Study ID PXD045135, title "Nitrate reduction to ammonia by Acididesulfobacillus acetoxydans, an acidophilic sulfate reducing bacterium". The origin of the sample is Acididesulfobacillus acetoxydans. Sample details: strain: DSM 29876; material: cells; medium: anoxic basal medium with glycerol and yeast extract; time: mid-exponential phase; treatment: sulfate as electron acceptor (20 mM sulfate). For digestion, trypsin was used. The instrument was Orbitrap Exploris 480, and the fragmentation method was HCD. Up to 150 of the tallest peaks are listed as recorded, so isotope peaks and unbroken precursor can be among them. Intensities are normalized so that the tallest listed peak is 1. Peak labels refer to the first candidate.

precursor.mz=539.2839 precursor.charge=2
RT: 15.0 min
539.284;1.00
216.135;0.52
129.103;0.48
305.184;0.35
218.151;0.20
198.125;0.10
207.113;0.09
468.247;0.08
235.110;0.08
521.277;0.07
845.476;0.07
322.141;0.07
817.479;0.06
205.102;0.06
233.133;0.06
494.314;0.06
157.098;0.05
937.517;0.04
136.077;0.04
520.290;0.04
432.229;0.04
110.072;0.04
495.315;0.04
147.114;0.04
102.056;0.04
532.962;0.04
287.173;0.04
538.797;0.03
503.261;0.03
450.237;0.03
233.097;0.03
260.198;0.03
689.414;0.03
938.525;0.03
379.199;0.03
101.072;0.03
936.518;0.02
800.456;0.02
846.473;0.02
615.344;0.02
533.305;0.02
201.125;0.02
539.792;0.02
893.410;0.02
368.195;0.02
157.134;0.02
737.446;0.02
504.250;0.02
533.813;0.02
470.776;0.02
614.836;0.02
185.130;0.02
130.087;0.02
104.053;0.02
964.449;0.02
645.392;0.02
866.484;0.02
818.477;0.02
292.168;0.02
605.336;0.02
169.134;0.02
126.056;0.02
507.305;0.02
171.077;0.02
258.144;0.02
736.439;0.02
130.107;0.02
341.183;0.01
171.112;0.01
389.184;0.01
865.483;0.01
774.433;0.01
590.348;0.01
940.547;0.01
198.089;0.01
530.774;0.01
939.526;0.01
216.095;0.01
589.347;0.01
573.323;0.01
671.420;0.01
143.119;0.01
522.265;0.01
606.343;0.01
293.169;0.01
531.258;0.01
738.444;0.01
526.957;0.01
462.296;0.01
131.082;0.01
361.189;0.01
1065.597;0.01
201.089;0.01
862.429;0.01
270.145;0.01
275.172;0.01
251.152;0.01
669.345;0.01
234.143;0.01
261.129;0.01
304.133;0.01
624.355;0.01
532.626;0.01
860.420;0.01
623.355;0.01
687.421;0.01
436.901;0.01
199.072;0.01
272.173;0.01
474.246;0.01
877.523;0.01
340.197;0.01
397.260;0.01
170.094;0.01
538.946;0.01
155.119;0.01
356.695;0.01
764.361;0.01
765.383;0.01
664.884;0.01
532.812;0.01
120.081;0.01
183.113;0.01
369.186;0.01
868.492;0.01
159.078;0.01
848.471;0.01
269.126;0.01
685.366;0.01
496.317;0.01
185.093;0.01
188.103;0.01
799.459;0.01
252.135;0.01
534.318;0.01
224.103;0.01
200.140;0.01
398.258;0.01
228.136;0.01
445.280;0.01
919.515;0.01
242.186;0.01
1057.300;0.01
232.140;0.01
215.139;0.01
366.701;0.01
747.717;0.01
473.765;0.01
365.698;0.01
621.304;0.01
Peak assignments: p²⁺ 539.28, y1-H2O 129.10, y8 845.48, a2 205.10, y1 147.11, E immonium 102.06, b2 233.10, Q immonium 101.07, y8 M+1 846.47, y1-NH3 130.09, M immonium 104.05, y6 645.39, y2-NH3 258.14, y1-H2O M+1 130.11, y7 774.43, p-NH3²⁺ 530.77, y2 275.17, b3 304.13, y4 445.28
Suggested sequence: TMAELSVAQK, probability 0.90
Mods: none | Precursor error: -0.3 ppm | Share of listed intensity explained: 35% | Cleavages seen: 6 of 9 | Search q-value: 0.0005 | From protein: dITP/XTP pyrophosphatase (DEACI_0113, A0A8S0XUJ2) | Location: 169-178 | Species: Acididesulfobacillus acetoxydans
Likely also present: M[Oxidation]IQVQTTLK (2+, m/z 539.30): y2 260.20, b2 261.13, b3 389.18, y4 462.30, y5 590.35, y7 817.48